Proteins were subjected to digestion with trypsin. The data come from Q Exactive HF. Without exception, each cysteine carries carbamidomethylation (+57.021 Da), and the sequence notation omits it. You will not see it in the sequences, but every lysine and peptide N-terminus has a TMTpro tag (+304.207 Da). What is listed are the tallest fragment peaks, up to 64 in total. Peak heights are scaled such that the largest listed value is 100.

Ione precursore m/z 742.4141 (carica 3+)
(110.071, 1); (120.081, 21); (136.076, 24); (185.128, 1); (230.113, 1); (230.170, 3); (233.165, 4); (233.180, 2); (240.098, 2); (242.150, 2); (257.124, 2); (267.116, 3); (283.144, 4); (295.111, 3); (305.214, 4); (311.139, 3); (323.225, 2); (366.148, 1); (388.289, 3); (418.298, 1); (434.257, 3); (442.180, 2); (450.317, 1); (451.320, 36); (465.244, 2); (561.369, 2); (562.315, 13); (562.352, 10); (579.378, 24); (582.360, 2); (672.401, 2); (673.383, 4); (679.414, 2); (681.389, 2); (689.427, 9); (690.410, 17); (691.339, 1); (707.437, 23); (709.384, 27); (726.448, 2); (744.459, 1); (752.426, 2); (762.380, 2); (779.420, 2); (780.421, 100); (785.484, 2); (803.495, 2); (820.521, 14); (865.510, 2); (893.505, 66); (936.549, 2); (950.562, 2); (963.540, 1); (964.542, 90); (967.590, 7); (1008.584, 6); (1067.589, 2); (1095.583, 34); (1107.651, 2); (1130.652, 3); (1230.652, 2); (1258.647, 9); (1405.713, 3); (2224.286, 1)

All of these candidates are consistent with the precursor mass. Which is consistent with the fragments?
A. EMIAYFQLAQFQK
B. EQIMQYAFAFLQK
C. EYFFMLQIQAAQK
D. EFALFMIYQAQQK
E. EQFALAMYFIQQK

E (EQFALAMYFIQQK). Number of matched b and y ions: 4 for A, 4 for B, 3 for C, 4 for D and 15 for E.

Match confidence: 0.99
Fragment assignments:
- y1, 451.320
- y2, 579.378
- y3, 707.437
- y4, 820.521
- y5, 967.590
- y6, 1130.652
- b1, 434.257
- b2, 562.315
- b3, 709.384
- b4, 780.421
- b5, 893.505
- b6, 964.542
- b7, 1095.583
- b8, 1258.647
- b9, 1405.713
- y2-H2O, 561.369
- y2-NH3, 562.352
- y3-H2O, 689.427
- y3-NH3, 690.410
- y4-NH3, 803.495
- y5-NH3, 950.562
- a3, 681.389
- a4, 752.426
- a5, 865.510
- a6, 936.549
- a7, 1067.589
- a8, 1230.652
- int AL, 185.128
- int IQ, 242.150
- int QQ, 257.124
- int MY-CO, 267.116
- int YF-CO, 283.144
- int MY, 295.111
- int YF, 311.139
- int AMY, 366.148
- int MYF, 442.180
- imm(F), 120.081
- imm(Y), 136.076
- tag ion, 305.214